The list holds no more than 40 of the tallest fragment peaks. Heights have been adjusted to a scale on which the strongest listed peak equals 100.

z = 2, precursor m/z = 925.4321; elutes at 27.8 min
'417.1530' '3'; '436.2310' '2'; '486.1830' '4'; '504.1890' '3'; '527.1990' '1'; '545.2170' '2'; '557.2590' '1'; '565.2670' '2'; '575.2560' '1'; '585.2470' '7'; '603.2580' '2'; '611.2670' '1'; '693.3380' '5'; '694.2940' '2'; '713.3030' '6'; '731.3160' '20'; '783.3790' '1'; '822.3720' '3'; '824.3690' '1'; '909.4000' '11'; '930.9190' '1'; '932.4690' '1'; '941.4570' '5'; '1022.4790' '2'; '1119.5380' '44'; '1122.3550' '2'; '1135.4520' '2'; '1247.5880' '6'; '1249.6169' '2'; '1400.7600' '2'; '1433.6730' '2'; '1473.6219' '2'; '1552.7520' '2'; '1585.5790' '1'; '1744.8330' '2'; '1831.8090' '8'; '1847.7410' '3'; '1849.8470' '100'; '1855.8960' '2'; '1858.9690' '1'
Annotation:
436.2310,y4
565.2670,y5
693.3380,y7
822.3720,y8
909.4000,y9
1022.4790,y10
1119.5380,y11
1247.5880,y12
1433.6730,y14
417.1530,b4
504.1890,b5
603.2580,b6
731.3160,b7
941.4570,b9
1744.8330,y17-H2O
486.1830,b5-H2O
585.2470,b6-H2O
713.3030,b7-H2O
1849.8470,parent
Top candidate: SVDDSVQPISEGAEGFGR
Probability correct: 0.99
Chemical formula: C77H120N22O31 | Theoretical neutral mass: 1848.8490 Da | Precursor mass error: +0.4 ppm | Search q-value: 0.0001 | Neutral mass: 1848.850 Da | Peptide ends: one end was not made by the enzyme | Order taken from the database: S1-D4, G12-A13, G15-R18

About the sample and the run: Source species: Periconia digitata. The protease used was trypsin. The data come from timsTOF Pro.